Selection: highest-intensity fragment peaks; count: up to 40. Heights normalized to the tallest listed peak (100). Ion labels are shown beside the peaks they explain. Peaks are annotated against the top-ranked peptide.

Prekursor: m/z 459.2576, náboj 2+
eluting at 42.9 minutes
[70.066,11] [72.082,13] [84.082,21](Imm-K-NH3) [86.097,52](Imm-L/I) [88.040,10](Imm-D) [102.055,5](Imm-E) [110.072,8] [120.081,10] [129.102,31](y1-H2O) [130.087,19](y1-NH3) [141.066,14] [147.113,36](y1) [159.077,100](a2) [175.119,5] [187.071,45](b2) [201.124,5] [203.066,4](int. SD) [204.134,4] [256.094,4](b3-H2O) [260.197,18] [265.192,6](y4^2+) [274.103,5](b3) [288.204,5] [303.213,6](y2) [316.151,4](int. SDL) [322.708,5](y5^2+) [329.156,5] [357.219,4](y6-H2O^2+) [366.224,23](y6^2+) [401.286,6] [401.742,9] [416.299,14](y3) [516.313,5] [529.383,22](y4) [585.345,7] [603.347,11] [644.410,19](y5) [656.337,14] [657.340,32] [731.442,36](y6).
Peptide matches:
- GESDLIRK (0.99)
Elemental formula: C38H68N12O14 | Intensity explained: 72% | Cleavages seen: 6 of 7 | Protein match: Calcium-transporting ATPase (mca-2, O76833) | Species: Caenorhabditis elegans | Peptide ends: one end was not made by the enzyme

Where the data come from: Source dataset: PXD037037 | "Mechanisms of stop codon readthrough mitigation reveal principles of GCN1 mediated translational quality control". Organisms in this study: Caenorhabditis elegans and Homo sapiens. The protease used was trypsin. Precursors were fragmented using HCD; instrument: Q Exactive HF.